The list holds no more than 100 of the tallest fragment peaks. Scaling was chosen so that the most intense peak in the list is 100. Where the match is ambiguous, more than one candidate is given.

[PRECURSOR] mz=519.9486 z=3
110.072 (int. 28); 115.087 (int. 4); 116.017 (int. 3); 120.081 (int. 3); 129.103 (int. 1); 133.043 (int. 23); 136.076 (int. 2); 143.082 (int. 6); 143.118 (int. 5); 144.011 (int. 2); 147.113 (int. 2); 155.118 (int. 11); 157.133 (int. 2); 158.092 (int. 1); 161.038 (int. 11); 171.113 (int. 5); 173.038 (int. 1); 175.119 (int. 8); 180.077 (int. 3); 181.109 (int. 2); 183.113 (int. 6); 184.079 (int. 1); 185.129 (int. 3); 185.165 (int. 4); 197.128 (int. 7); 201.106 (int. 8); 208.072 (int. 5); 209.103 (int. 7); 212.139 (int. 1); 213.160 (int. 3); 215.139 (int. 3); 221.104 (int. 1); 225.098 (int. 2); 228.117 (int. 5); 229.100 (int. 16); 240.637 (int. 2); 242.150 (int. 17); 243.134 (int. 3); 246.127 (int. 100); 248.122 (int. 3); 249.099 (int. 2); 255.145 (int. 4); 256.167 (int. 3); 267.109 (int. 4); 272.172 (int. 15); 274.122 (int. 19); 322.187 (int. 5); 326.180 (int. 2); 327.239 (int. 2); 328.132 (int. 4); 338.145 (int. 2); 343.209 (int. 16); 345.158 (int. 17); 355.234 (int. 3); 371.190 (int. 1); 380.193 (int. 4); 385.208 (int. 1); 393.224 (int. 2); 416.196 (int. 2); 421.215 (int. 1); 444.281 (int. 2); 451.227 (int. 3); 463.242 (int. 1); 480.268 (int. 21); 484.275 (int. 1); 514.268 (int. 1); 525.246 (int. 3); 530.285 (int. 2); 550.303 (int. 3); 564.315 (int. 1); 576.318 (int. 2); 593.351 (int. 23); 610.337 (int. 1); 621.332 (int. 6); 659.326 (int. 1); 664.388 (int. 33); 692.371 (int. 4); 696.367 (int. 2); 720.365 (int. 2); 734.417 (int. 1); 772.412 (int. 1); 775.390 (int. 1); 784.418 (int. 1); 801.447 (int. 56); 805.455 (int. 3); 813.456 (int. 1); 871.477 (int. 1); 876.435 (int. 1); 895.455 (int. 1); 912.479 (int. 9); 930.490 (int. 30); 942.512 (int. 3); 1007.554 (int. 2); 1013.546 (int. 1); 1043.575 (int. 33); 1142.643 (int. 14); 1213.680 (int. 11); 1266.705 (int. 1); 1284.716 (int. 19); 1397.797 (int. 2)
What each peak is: H immonium 110.07 | int AA-CO 115.09 | a1 133.04 | int AA 143.08 | int AV-CO 143.12 | int LA-CO 157.13 | y1-NH3 158.09 | int AV 171.11 | y1 175.12 | int HA-CO 181.11 | int LA 185.13 | int VL-CO 185.17 | int HA 209.10 | int VL 213.16 | int LE-CO 215.14 | y4²⁺ 240.64 | int AAV 242.15 | int LE 243.13 | a2 246.13 | int EH-H2O 249.10 | y2-NH3 255.15 | int LAA 256.17 | int EH 267.11 | y2 272.17 | b2 274.12 | int HAL 322.19 | y3-NH3 326.18 | int EHA 338.15 | y3 343.21 | b3 345.16 | int LAAV 355.23 | int LEH 380.19 | int ALHA 393.22 | b4 416.20 | int LEHA 451.23 | y4-NH3 463.24 | y4 480.27 | precursor-NH3³⁺ 514.27 | y5 593.35 | b6-H2O 610.34 | y6 664.39 | y7-NH3 784.42 | y7 801.45 | b8-H2O 876.44 | y8-H2O 912.48 | y8 930.49 | y9 1043.58 | y10 1142.64 | y11 1213.68 | y12-H2O 1266.71 | y12 1284.72 | y13 1397.80
Top candidate: C[Carbamidomethyl]LAAVLEHALHAPR
Estimated confidence: 99%
Formula: C68H112N22O18S; Error: -0.4 ppm; Matched intensity: 80%; Order not shown by the fragments: none

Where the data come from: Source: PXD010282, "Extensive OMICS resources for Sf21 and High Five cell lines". The study's record names Spodoptera frugiperda and Trichoplusia ni. Recorded for this sample: strain: Sf21; material: cells; extract: tryptic peptides, high pH reversed-phase prefractionated; method: MaxQuant Andromeda peak list, HCD FTMS. Digestion: trypsin. The software merged each recognised isotope cluster into one peak at charge 1.